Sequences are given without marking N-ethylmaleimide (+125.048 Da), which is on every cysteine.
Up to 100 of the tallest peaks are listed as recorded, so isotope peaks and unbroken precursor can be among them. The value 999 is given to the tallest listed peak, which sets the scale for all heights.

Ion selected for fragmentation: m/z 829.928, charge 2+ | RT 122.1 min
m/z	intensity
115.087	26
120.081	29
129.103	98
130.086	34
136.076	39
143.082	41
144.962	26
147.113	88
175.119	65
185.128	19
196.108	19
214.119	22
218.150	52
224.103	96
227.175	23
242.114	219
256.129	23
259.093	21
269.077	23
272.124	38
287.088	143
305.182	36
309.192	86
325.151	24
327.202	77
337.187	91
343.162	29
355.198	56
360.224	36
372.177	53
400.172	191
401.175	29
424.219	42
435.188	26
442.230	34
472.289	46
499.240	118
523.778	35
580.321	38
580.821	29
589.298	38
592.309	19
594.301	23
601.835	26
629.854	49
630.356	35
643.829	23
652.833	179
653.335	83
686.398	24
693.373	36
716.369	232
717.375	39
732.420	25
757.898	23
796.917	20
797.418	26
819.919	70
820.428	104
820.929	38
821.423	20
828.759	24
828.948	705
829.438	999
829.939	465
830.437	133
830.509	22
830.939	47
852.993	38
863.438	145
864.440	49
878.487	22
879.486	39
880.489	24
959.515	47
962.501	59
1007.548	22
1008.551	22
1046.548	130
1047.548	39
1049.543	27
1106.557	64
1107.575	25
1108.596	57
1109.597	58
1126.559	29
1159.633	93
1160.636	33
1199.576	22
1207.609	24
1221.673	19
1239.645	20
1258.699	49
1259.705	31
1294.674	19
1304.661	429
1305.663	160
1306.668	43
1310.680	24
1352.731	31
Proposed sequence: [Delta:H(2)C(2)]-GGTLPTGSVFPTSQQR, probability 85%
Modifications: an acetaldehyde adduct on the N-terminus; Calculated monoisotopic mass: 1657.8424 Da; Share of listed intensity explained: 31%; Bonds covered: 9 of 15; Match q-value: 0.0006; Species: Drosophila melanogaster; Observed mass: 1657.841 Da
Annotation: 120.081 is F immonium, 175.119 is y1, 214.119 is a3, 224.103 is b3-H2O, 242.114 is b3, 256.129 is int PTG, 327.202 is a4, 337.187 is b4-H2O, 343.162 is int PTGS, 355.198 is b4, 442.230 is int PTGSV, 589.298 is int PTGSVF, 592.309 is b7-H2O, 643.829 is y12-H2O++, 652.833 is y12++, 653.335 is y12++ 13C, 716.369 is y6, 717.375 is y6 13C, 863.438 is y7, 864.440 is y7 13C, 962.501 is y8, 1049.543 is y9, 1106.557 is y10, 1207.609 is y11, 1304.661 is y12, 1305.663 is y12 13C, 1306.668 is y12 13C2

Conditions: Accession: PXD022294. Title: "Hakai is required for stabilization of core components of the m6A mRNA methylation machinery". The sample material stems from Drosophila melanogaster. Sample conditions: strain: S2R+; material: cells; genotype: control knockdown (lacZ dsRNA). The protein sample was treated with trypsin for digestion. Peptides were fragmented with HCD and the spectra were recorded on Q Exactive Plus.